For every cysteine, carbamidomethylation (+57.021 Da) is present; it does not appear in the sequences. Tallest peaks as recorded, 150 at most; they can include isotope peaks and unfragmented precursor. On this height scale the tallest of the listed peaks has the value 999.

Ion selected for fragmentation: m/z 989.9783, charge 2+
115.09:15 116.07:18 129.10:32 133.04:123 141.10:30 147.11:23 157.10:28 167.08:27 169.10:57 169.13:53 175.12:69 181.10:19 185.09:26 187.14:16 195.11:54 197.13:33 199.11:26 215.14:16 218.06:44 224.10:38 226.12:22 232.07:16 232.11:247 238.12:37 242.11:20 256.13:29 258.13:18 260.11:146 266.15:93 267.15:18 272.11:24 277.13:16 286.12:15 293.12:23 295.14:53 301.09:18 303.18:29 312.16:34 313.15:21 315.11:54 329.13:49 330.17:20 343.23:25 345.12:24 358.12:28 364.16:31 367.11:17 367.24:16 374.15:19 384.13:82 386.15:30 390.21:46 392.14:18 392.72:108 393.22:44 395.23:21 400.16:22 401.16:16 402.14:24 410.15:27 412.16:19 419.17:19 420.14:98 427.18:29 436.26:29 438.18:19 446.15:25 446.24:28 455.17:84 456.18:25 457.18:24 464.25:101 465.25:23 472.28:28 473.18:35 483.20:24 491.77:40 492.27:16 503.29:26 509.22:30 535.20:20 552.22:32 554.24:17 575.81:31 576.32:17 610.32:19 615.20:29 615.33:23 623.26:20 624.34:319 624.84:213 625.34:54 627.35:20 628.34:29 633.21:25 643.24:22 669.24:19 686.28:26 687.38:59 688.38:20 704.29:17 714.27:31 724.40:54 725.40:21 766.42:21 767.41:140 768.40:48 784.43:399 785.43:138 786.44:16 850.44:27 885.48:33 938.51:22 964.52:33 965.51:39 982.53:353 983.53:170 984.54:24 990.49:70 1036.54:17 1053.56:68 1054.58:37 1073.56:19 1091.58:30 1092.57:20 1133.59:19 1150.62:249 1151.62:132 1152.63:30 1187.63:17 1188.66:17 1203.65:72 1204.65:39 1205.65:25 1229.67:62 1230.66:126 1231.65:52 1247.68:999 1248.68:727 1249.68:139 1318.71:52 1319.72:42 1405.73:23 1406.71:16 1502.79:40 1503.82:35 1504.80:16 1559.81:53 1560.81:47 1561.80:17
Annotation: {"133.04": "a1", "141.10": "internal AP-CO", "157.10": "internal PS-CO", "167.08": "internal PS-H2O", "169.10": "internal AP", "175.12": "y1", "181.10": "internal PT-H2O", "185.09": "internal PS", "195.11": "internal PP", "199.11": "internal PT", "218.06": "internal CG", "224.10": "internal GPS-H2O", "232.11": "a2", "238.12": "internal PSA-H2O", "242.11": "internal GPS", "256.13": "internal PSA", "260.11": "b2", "266.15": "internal APP", "303.18": "y2", "313.15": "internal GPSA", "315.11": "internal CGP", "390.21": "y3", "392.14": "a3", "395.23": "internal PPSL", "402.14": "internal CGPS", "420.14": "b3", "464.25": "internal PPAPT", "465.25": "internal PPAPT iso1", "491.77": "y9 2+", "492.27": "y9 2+ iso1", "503.29": "y4", "575.81": "y11 2+", "610.32": "internal PPSLSQ", "615.33": "y12-H2O 2+", "624.34": "y12 2+", "624.84": "y12 2+ iso1", "625.34": "y12 2+ iso2", "643.24": "b6-H2O", "687.38": "y6", "688.38": "y6 iso1", "714.27": "b7-H2O", "766.42": "y7-H2O", "767.41": "y7-NH3", "768.40": "y7-NH3 iso1", "784.43": "y7", "785.43": "y7 iso1", "786.44": "y7 iso2", "885.48": "y8", "964.52": "y9-H2O", "965.51": "y9-NH3", "982.53": "y9", "983.53": "y9 iso1", "984.54": "y9 iso2", "1036.54": "y10-NH3", "1053.56": "y10", "1054.58": "y10 iso1", "1133.59": "y11-NH3", "1150.62": "y11", "1151.62": "y11 iso1", "1152.63": "y11 iso2", "1229.67": "y12-H2O", "1230.66": "y12-NH3", "1231.65": "y12-NH3 iso1", "1247.68": "y12", "1248.68": "y12 iso1", "1249.68": "y12 iso2", "1318.71": "y13", "1319.72": "y13 iso1", "1405.73": "y14", "1502.79": "y15", "1559.81": "y16", "1560.81": "y16 iso1", "1561.80": "y16 iso2"}
Best hit: CVCGPSAPPAPTPPSLSQR, confident
Molecular formula: C83H135N25O27S2
Monoisotopic mass: 1977.9401 Da
Precursor error: +1.0 ppm
Explained intensity: 75%
Precursor neutral mass: 1977.942 Da
Residues the ladder does not order: C1-V2, P14-S15

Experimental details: Sample details: run type: standard. Precursors were fragmented using HCD. The sample consists of synthetic peptides.